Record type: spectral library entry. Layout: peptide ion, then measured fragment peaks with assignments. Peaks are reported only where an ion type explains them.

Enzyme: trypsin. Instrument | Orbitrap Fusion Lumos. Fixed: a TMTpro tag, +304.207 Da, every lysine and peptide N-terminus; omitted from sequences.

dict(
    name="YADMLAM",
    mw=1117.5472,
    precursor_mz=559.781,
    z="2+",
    mz=np.array([150.06, 221.09, 305.21, 440.28, 468.28, 539.31, 654.34, 757.39, 785.38, 898.46]),
    intensity=np.array([163, 93, 17, 26, 82, 62, 1000, 109, 761, 56]),
    label=["y1", "y2", "cleaved tag", "a1", "b1", "b2", "b3", "a4", "b4", "b5"]
)
Chance of being right: 99%